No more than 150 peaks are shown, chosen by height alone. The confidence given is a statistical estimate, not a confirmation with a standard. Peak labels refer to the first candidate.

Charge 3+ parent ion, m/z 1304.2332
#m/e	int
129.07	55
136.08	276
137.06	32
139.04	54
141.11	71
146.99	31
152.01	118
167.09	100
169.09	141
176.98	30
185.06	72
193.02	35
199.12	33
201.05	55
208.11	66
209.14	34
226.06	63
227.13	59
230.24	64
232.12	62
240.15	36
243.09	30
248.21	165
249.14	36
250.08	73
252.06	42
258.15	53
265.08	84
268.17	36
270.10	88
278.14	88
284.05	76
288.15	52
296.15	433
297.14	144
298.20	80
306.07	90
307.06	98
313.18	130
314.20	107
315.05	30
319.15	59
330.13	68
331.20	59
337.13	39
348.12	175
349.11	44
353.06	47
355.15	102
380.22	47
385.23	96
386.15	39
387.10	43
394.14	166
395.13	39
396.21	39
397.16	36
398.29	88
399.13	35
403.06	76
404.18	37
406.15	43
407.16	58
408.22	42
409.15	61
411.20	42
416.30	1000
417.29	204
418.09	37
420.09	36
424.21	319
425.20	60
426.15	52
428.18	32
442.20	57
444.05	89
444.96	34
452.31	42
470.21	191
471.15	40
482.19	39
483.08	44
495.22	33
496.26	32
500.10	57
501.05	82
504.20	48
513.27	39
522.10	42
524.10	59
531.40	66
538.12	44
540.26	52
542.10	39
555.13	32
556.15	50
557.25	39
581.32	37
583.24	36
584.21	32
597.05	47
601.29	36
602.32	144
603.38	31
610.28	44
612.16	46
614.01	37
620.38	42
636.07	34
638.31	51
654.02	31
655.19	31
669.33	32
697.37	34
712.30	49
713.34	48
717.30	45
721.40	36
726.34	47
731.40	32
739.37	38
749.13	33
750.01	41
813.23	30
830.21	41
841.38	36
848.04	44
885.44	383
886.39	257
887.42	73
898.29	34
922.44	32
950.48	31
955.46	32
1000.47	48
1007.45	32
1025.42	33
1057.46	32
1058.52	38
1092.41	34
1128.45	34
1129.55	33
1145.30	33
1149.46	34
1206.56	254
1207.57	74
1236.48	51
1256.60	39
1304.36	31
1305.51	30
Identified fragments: none made
Shortlist: no reliable match
Precursor neutral mass: 3909.678 Da

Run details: Organism: Mus musculus. Which instrument? Orbitrap Fusion Lumos. Fragments were measured at unit resolution, so match them within 0.5 m/z.